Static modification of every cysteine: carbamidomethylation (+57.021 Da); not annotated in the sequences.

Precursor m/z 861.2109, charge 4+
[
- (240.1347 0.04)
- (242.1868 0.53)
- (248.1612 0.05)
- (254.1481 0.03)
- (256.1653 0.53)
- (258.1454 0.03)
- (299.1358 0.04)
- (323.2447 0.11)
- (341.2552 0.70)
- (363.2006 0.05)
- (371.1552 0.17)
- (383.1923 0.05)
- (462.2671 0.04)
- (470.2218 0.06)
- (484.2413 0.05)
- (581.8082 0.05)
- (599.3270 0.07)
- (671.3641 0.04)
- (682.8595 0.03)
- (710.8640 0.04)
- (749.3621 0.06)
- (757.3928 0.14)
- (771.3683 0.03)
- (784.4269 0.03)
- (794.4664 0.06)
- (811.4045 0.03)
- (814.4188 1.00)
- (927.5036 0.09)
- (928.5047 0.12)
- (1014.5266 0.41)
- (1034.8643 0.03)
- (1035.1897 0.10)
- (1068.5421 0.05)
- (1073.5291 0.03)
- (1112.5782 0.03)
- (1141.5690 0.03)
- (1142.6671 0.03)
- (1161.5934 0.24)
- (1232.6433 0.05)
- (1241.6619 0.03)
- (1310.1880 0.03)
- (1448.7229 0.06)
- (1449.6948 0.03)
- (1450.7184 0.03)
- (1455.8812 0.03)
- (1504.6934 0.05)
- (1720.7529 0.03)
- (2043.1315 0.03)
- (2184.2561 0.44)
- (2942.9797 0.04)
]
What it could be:
#1 IKVPSGEITADQIEKIASLSEAFSIGSAHVSTR: 90%
PTMs: none
Chemical formula: C150H249N41O51
Precursor mass error: -0.2 ppm
Cleavages seen: 12 of 32
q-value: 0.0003
Protein match: Putative ferredoxin-dependent sulfite reductase (sir, A0A060HMR1)
Residues: 78-110
Organism: Nitrososphaera viennensis
Precursor neutral mass: 3440.814 Da
Residues the ladder does not order: I1-K2, P4-L19, S20-E21, S27-A28, S31-R33
Peak identities:
int(EK-H2O)	240.13
b(2)	242.19
int(EK)	258.15
b(3)-H2O	323.24
b(3)	341.26
y(3)	363.20
int(PSGE)	371.16
y(4)	462.27
int(PSGEI)	484.24
y(5)	599.33
y(7)	757.39
y(8)	814.42
y(9)	927.50
y(10)	1014.53
y(11)	1161.59
y(12)	1232.64
y(14)	1448.72

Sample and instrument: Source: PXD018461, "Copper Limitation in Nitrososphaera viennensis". The sample under study is from Nitrososphaera viennensis EN76. The sample: strain: EN76; material: cells; treatment: copper limitation (TETA chelator); time: 13 days; extract: TRIzol protein extract. The digestion used trypsin. The experiment used Q Exactive Plus as its mass spectrometer. Fragments with a clear isotope pattern were recalculated as singly charged ions.